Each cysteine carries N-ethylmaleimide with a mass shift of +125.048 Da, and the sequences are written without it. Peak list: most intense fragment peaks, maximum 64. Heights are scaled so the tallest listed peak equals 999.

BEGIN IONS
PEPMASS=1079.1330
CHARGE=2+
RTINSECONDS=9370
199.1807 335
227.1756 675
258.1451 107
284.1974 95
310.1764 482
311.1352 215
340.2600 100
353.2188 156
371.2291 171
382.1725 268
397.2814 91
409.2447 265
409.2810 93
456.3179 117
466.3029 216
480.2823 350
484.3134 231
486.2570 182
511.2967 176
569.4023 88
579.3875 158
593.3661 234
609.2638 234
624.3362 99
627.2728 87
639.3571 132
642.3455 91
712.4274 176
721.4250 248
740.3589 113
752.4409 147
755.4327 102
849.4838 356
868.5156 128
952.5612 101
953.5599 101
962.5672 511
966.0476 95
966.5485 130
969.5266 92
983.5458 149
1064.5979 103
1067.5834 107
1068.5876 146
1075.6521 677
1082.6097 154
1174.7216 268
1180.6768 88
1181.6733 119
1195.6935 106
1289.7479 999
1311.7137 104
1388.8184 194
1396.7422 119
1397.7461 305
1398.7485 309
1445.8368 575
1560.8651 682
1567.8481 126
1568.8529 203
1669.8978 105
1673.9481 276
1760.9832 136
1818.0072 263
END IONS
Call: LLLGSLDGVDVLLQQLAVYK, probability 99%
Bond coverage: 17 of 19; From protein: LD41978p (Dmel\CG11964, Q9VHJ7); Measured neutral mass: 2156.251 Da
Fragment assignments: 199.18 -> a2, 227.18 -> b2, 258.15 -> LGS internal, 284.20 -> LLG internal, 310.18 -> y2, 340.26 -> b3, 371.23 -> LLGS internal, 397.28 -> b4, 409.24 -> y3, 456.32 -> a5, 466.30 -> b5-H2O, 480.28 -> y4, 484.31 -> b5, 579.39 -> b6-H2O, 593.37 -> y5, 712.43 -> b7, 721.43 -> y6, 849.48 -> y7, 868.52 -> b9, 962.57 -> y8, 966.05 -> y18++, 966.55 -> y18++ M+1, 983.55 -> b10, 1064.60 -> b11-H2O, 1075.65 -> y9, 1082.61 -> b11, 1174.72 -> y10, 1195.69 -> b12, 1289.75 -> y11, 1388.82 -> y12, 1445.84 -> y13, 1560.87 -> y14, 1673.95 -> y15, 1760.98 -> y16, 1818.01 -> y17

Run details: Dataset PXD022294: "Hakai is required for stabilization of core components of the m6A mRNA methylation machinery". Material from Drosophila melanogaster was analysed. Sample conditions: strain: S2R+; material: cells; silac mix: Hakai knockdown (heavy) vs lacZ control knockdown (light), forward. The enzyme used for digestion was trypsin. The instrument in this experiment was Q Exactive Plus; ions were fragmented by HCD.